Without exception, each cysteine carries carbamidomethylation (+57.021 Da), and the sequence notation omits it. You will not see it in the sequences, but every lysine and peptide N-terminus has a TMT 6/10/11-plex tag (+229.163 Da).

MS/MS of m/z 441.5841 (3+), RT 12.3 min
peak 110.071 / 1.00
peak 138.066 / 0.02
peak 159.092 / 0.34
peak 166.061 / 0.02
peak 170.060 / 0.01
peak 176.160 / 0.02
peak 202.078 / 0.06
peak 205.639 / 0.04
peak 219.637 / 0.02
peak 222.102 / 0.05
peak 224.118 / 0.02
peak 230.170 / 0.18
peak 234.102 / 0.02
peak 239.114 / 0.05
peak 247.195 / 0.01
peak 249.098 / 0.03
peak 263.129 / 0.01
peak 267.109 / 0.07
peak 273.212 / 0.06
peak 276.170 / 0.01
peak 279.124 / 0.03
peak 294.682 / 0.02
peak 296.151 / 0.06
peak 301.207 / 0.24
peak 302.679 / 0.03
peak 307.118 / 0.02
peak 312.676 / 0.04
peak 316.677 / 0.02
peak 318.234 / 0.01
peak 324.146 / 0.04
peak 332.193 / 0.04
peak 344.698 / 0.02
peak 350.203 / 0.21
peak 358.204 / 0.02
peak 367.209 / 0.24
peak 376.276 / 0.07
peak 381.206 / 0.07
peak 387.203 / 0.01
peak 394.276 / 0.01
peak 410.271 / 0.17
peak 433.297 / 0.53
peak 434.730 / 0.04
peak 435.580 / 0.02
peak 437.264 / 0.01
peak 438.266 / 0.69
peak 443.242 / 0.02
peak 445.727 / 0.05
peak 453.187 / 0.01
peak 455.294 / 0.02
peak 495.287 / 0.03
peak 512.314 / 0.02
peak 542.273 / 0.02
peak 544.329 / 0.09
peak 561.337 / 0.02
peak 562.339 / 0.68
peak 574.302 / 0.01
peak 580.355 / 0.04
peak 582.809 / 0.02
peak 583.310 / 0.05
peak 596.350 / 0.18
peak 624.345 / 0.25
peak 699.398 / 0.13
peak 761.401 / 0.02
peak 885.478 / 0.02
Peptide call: AHWHEGK
Assignment confidence: near certain, 99%
Not ruled out: -
PTMs: only the fixed ones; Theoretical neutral mass: 1321.7297 Da; Precursor error: +0.6 ppm; Share of listed intensity explained: 84%; Order taken from the database: none
Fragment assignments:
376.28  y1
433.30  y2
562.34  y3
699.40  y4
350.20  y4^2
885.48  y5
443.24  y5^2
301.21  b1
438.27  b2
219.64  b2^2
624.35  b3
312.68  b3^2
761.40  b4
381.21  b4^2
445.73  b5^2
544.33  y3-H2O
434.73  y5-NH3^2
273.21  a1
410.27  a2
596.35  a3
435.58  precursor-H2O^3
239.11  internal HE-CO
249.10  internal HE-H2O
267.11  internal HE
296.15  internal HW-CO
324.15  internal HW
453.19  internal WHE
110.07  imm(H)
159.09  imm(W)
230.17  whole tag

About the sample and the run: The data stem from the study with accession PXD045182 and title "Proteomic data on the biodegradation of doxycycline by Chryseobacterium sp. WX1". The sample was taken from Chryseobacterium sp. P567. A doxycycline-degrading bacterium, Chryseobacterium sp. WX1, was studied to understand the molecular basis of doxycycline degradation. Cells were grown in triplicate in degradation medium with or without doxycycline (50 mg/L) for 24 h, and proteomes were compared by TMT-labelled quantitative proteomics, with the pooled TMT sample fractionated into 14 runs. Sample details: strain: WX1; material: cells; time: 24 h; medium: doxycycline degradation medium. enzyme=trypsin. For these measurements the instrument was Orbitrap Exploris 480 and fragmentation was done by HCD.